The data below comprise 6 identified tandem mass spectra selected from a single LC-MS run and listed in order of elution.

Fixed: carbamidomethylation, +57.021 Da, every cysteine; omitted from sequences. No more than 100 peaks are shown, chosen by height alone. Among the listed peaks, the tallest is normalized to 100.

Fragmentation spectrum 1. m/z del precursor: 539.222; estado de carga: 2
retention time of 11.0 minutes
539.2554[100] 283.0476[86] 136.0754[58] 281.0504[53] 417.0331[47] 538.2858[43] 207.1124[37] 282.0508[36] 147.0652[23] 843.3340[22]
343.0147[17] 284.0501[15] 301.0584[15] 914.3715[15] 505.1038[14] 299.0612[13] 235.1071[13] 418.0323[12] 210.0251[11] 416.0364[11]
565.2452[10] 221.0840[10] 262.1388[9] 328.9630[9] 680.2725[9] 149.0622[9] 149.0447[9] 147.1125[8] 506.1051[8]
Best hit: YAYDSSEDK (almost certain)
PTMs: none; Formula: C46H64N10O20; Share of listed intensity explained: 25%; Bonds covered: 6 of 8; Order not shown by the fragments: S5-E7
Labelled peaks:
136.0754 immonium Y
147.1125 y1
207.1124 a2
235.1071 b2
262.1388 y2
565.2452 y5
680.2725 y6
843.3340 y7
914.3715 y8

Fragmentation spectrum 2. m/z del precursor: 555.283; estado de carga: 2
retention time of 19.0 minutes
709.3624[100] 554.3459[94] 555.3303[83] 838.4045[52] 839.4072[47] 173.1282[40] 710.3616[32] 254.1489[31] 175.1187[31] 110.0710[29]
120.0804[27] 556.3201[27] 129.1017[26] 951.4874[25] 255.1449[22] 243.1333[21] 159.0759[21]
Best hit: ASLESNYGLR (highly likely)
PTMs: none; Formula: C47H76N14O17; Share of listed intensity explained: 51%; Bonds covered: 4 of 9; Order not shown by the fragments: A1-S2, S5-L9
Labelled peaks:
159.0759 b2
175.1187 y1
243.1333 LE internal
254.1489 b3-H2O
709.3624 y6
710.3616 y6 13C
838.4045 y7
839.4072 y7 13C
951.4874 y8

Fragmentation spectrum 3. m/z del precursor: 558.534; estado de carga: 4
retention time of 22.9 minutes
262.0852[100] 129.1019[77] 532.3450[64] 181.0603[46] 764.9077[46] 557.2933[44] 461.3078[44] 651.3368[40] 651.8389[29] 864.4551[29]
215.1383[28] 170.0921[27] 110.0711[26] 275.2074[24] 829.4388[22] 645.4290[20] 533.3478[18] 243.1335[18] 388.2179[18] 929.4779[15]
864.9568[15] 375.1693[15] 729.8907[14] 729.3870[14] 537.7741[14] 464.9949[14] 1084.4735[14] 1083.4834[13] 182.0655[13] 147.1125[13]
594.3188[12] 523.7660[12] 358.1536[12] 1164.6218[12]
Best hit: NM[+15.9949]IEAGAAGVHFEDQLASVKK (almost certain)
PTMs: oxidation on M2; Formula: C96H155N27O32S; Share of listed intensity explained: 64%; Bonds covered: 11 of 20; Order not shown by the fragments: N1-M2, A5-A7, G9-H11, F12-Q15, S18-V19
Labelled peaks:
110.0711 immonium H
129.1019 y1-H2O
147.1125 y1
215.1383 IE-CO internal
243.1335 IE internal
262.0852 b2
275.2074 y2
375.1693 b3
461.3078 y4
464.9949 y18^4
532.3450 y5
533.3478 y5 13C
645.4290 y6
729.3870 y13^2
729.8907 y13^2 13C
764.9077 y14^2
864.4551 y17^2
864.9568 y17^2 13C
1164.6218 y10

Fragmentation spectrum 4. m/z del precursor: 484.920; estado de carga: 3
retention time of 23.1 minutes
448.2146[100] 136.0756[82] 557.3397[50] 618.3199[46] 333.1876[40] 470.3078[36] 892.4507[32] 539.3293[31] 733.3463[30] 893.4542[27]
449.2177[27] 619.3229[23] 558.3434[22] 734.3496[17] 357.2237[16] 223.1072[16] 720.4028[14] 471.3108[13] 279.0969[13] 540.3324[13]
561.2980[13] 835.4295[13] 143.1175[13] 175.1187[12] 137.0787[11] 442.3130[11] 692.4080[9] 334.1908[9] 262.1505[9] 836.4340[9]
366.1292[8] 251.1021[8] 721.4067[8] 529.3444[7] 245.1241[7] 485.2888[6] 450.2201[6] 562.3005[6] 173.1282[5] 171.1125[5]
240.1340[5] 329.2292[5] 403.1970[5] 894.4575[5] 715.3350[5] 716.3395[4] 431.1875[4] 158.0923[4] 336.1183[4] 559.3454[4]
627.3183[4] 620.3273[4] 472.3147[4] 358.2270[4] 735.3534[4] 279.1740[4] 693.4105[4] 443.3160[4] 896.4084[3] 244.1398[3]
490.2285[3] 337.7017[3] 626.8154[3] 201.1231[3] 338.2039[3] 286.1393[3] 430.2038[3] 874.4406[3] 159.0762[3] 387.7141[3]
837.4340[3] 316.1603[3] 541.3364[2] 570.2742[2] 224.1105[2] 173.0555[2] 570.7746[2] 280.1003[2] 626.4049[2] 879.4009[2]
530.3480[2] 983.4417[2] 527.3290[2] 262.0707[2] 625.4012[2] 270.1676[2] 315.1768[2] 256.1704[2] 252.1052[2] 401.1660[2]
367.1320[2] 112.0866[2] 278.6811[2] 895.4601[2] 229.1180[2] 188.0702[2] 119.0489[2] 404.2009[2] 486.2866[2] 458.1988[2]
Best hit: RSLLSYDGLDASR (almost certain)
PTMs: none; Formula: C61H101N19O22; Share of listed intensity explained: 94%; Bonds covered: 11 of 12; Order not shown by the fragments: R1-S2
Labelled peaks:
112.0866 immonium R-NH3
136.0756 immonium Y
137.0787 immonium Y 13C
143.1175 GL-CO internal
158.0923 y1-NH3
159.0762 AS internal
171.1125 GL internal
173.0555 DG internal
173.1282 SL-CO internal
175.1187 y1
201.1231 SL internal
223.1072 SY-CO internal
224.1105 SY-CO internal 13C
229.1180 LD internal
244.1398 b2
245.1241 y2-NH3
251.1021 SY internal
252.1052 SY internal 13C
262.1505 y2
270.1676 b5-H2O^2
279.0969 YD internal
279.1740 b5^2
280.1003 YD internal 13C
286.1393 DGL internal
315.1768 y3-H2O
316.1603 y3-NH3
329.2292 a3
333.1876 y3
334.1908 y3 13C
336.1183 YDG internal
357.2237 b3
358.2270 b3 13C
366.1292 SYD internal
367.1320 SYD internal 13C
401.1660 DGLD internal
430.2038 y4-H2O
431.1875 y4-NH3
442.3130 a4
443.3160 a4 13C
448.2146 y4
449.2177 y4 13C
450.2201 y4 13C2
470.3078 b4
471.3108 b4 13C
472.3147 b4 13C2
529.3444 a5
530.3480 a5 13C
539.3293 b5-H2O
540.3324 b5-H2O 13C
541.3364 b5-H2O 13C2
557.3397 b5
558.3434 b5 13C
559.3454 b5 13C2
561.2980 y5
562.3005 y5 13C
618.3199 y6
619.3229 y6 13C
620.3273 y6 13C2
692.4080 a6
693.4105 a6 13C
715.3350 y7-H2O
716.3395 y7-H2O 13C
720.4028 b6
721.4067 b6 13C
733.3463 y7
734.3496 y7 13C
735.3534 y7 13C2
835.4295 b7
836.4340 b7 13C
837.4340 b7 13C2
874.4406 b8-H2O
892.4507 b8
893.4542 b8 13C
894.4575 b8 13C2
895.4601 b8 13C3
896.4084 y8
983.4417 y9

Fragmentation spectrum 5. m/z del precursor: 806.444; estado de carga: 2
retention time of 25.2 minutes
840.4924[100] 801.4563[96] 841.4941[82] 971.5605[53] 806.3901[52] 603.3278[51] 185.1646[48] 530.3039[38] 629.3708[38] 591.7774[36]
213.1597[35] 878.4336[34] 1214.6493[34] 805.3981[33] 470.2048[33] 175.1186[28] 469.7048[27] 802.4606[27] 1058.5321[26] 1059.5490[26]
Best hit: VIGQNEAVTAVANAVR (highly likely)
PTMs: none; Formula: C68H118N22O23; Share of listed intensity explained: 44%; Bonds covered: 7 of 15; Order not shown by the fragments: V1-I2, G3-Q4, N5-E6, A7-V8, T9-A10, A12-V15
Labelled peaks:
175.1186 y1
185.1646 a2
213.1597 b2
530.3039 y5
629.3708 y6
801.4563 y8
802.4606 y8 13C
971.5605 y10
1214.6493 y12

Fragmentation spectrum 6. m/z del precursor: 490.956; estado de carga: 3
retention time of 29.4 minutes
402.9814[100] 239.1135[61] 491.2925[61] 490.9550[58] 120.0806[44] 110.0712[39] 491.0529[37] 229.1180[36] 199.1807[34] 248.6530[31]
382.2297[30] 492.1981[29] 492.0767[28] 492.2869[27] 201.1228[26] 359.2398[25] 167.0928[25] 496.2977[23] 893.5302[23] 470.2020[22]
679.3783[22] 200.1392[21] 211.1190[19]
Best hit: DLVHLVGQLHALR (highly likely)
PTMs: none; Formula: C66H111N21O17; Share of listed intensity explained: 39%; Bonds covered: 4 of 12; Order not shown by the fragments: D1-L2, V3-L5, V6-L9, A11-R13
Labelled peaks:
110.0712 immonium H
201.1228 a2
229.1180 b2
248.6530 y4^2
359.2398 y3
490.9550 prec^3
491.2925 prec^3 13C
496.2977 y4
893.5302 y8

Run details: The sample: material: biological traces on historical clothing; extract: SDS-PAGE single band, trypsin digest. Proteins were digested with trypsin. MS instrument: Orbitrap Astral.